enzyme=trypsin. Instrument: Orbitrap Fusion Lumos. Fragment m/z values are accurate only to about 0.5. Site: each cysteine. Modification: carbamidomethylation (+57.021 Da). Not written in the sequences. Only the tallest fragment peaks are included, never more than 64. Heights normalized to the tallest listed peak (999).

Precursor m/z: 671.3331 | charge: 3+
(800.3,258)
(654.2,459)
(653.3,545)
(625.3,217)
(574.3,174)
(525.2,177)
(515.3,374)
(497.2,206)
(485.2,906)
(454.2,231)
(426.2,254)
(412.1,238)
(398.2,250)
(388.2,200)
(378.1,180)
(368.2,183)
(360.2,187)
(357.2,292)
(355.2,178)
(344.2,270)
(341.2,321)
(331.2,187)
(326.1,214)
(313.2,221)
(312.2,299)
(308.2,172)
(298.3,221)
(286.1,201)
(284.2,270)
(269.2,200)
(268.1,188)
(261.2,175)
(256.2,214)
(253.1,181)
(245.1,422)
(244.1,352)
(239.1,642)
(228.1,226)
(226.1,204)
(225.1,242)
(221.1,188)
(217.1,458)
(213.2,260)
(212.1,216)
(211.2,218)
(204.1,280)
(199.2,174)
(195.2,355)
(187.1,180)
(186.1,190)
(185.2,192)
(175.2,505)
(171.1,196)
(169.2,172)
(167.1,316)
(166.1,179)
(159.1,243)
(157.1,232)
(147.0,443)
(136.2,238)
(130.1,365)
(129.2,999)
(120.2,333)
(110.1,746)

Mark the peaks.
[(147.0, "y1"), (378.1, "y3"), (515.3, "y4"), (800.3, "y7"), (239.1, "b2"), (326.1, "b3"), (284.2, "b5++"), (360.2, "y3-H2O"), (497.2, "y4-H2O"), (221.1, "b2-H2O"), (308.2, "b3-H2O"), (110.1, "H immonium"), (120.2, "F immonium"), (159.1, "W immonium")]

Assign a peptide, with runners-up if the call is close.
THSLKPWNTFGIDHCAK, probability 99%